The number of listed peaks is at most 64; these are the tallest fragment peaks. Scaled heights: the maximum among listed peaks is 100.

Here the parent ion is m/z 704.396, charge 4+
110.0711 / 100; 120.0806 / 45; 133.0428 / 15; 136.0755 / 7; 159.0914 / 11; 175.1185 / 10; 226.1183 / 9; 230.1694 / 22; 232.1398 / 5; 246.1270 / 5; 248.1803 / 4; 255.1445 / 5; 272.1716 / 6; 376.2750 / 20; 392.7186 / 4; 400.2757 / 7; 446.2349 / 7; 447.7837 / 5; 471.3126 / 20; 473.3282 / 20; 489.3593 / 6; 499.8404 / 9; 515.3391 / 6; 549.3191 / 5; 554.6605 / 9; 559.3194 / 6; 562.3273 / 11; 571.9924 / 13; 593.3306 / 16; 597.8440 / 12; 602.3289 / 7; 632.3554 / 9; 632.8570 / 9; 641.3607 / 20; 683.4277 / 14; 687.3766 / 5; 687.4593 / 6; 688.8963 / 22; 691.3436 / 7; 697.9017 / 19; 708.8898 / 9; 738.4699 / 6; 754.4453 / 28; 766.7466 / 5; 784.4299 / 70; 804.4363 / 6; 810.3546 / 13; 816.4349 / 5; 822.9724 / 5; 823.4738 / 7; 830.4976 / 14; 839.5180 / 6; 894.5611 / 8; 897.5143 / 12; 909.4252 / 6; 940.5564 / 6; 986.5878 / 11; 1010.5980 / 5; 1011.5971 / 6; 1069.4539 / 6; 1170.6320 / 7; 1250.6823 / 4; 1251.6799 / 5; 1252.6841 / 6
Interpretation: (+229.16)-LGAPLGTFHASLLHC(+57.02)LLPQLSSPR (very strong)
Mods: a TMT 6/10/11-plex tag on the N-terminus and carbamidomethylation on C15 | Calculated monoisotopic mass: 2813.5577 Da | Bonds covered: 19 of 23 | From protein: Cullin-associated NEDD8-dissociated protein 2 (Cand2, Q6ZQ73) | Species: Mus musculus | Order not shown by the fragments: L1-G2, P4-G6
Ions assigned: H immonium = 110.0711; F immonium = 120.0806; C(cam) immonium = 133.0428; y1+ = 175.1185; int(PQ) = 226.1183; tag ion = 230.1694; y2-NH3+ = 255.1445; y2+ = 272.1716; y7++ = 392.7186; b2+ = 400.2757; y4+ = 446.2349; b3+ = 471.3126; y5+ = 559.3194; b9++ = 562.3273; b10++ = 597.8440; b15+++ = 602.3289; b11-H2O++ = 632.3554; b11-H2O++ iso1 = 632.8570; b11++ = 641.3607; y6+ = 687.3766; b12-H2O++ = 688.8963; b12++ = 697.9017; b6+ = 738.4699; b13++ = 754.4453; y7+ = 784.4299; b14++ = 822.9724; b14++ iso1 = 823.4738; b7+ = 839.5180; y8+ = 897.5143; b8+ = 986.5878; y9+ = 1010.5980; y10+ = 1170.6320

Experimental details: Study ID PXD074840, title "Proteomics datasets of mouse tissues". Origin (species): Mus musculus. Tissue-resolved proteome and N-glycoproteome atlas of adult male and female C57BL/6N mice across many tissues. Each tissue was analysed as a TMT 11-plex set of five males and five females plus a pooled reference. Sample conditions: strain: C57BL/6N; sex: male and female mixed in TMT set. Digestion enzyme: trypsin. Recorded with HCD fragmentation (instrument: Orbitrap Exploris 240).